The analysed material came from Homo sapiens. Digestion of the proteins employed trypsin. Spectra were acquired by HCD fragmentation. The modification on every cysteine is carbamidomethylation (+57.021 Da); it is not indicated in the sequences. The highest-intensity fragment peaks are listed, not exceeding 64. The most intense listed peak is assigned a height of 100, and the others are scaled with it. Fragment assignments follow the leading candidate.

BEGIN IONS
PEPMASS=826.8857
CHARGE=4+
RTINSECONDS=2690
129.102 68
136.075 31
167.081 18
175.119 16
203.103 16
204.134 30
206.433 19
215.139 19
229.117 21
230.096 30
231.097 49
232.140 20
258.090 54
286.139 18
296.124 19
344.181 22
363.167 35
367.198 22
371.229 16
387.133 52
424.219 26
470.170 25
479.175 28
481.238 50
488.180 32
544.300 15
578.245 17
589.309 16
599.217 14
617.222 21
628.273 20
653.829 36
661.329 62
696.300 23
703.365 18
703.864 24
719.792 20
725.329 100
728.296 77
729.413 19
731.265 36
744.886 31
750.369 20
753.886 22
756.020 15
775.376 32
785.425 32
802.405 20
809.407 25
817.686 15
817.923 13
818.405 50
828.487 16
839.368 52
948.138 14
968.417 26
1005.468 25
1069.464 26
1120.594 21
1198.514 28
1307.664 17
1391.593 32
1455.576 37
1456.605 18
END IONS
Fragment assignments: 204.134 (y2), 367.198 (y3), 424.219 (y4), 481.238 (y5), 628.273 (y6), 725.329 (y7), 363.167 (y7 2+), 839.368 (y8), 968.417 (y9), 1069.464 (y10), 1198.514 (y11), 1455.576 (y13), 728.296 (y13 2+), 371.229 (b3), 729.413 (b6), 828.487 (b7), 1120.594 (b9), 589.309 (b10 2+), 653.829 (b11 2+), 703.365 (b12 2+), 753.886 (b13 2+), 818.405 (b14 2+), 129.102 (y1-H2O), 661.329 (y7-CH4SO), 775.376 (y8-CH4SO), 1005.468 (y10-CH4SO), 1391.593 (y13-CH4SO), 696.300 (y13-CH4SO 2+), 719.792 (y13-NH3 2+), 744.886 (b13-H2O 2+), 809.407 (b14-H2O 2+), 203.103 (int. ET-CO), 215.139 (int. LT), 229.117 (int. EV), 230.096 (int. PC-CO), 231.097 (int. ET), 258.090 (int. PC), 286.139 (int. GEV), 344.181 (int. TEL), 387.133 (int. PCE), 479.175 (int. YEGE), 488.180 (int. TPCE), 617.222 (int. PCETE), 731.265 (int. PCETEN), 136.075 (imm(Y)), 703.864 (b12 2+ 13C)
Shortlist:
* IKETKEVYEGEVTELTPCETENPM[+15.9949]GGYGK	almost certain, 99%
Modifications: oxidation on M24; Chemical formula: C141H222N34O53S2; Backbone bonds with an ion: 20 of 28; From protein: RuvB-like 1 (RUVBL1, Q9Y265); Organism: Homo sapiens; Neutral mass: 3303.514 Da; Order not shown by the fragments: I1-E3, T4-E6, Y8-E9, L15-T16, P17-C18, G28-K29